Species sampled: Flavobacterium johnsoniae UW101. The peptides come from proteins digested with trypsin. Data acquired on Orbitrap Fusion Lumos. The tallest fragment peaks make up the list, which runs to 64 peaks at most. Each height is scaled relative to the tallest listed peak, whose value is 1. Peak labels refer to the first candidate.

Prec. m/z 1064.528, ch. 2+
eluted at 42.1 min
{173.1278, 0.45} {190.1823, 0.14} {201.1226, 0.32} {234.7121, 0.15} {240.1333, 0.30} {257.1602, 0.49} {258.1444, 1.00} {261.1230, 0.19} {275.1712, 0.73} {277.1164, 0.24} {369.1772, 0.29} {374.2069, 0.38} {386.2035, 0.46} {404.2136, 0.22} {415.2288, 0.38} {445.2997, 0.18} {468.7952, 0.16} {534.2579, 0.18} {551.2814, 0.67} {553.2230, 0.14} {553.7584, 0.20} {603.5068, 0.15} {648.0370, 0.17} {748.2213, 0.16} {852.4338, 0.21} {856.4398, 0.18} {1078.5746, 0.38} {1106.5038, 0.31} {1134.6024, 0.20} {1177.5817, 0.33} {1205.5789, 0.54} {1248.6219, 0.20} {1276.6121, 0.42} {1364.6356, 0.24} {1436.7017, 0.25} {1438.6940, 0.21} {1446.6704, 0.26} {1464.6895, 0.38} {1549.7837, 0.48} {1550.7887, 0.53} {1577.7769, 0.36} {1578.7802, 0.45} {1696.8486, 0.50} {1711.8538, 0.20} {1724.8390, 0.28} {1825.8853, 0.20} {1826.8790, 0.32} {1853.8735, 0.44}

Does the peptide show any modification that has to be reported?
None.

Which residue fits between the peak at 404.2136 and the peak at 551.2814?
Measured gap 147.0678 versus residue mass 147.0684: a match to phenylalanine (F).

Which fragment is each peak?
ion	m/z
y2 +QK	275.1712
y3 +E	404.2136
y4 +F	551.2814
y7 +STI	852.4338
y15	1711.8538
y15++	856.4398
y16 +D	1826.8790
b2 +SL	201.1226
b10	1106.5038
b10++	553.7584
b11 +V	1205.5789
b12 +A	1276.6121
b14 +ST	1464.6895
b15 +I	1577.7769
b16 +F	1724.8390
b17 +E	1853.8735
y2-H2O	257.1602
y2-NH3	258.1444
y3-H2O	386.2035
y4-NH3	534.2579
b14-H2O	1446.6704
a2	173.1278
a11	1177.5817
a12	1248.6219
a14	1436.7017
a15	1549.7837
a16	1696.8486
a17	1825.8853
internal FE	277.1164
a15 13C	1550.7887
b15 13C	1578.7802

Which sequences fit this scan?
SLTDAEEGRFVASTIFEQK [0.99]

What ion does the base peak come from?
The peak at m/z 258.1444 is the ion y2-NH3, which here means the last 2 residues (QK), charge 1+ after loss of ammonia.

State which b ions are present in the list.
b2, b10, b11, b12, b14, b15, b16 and b17.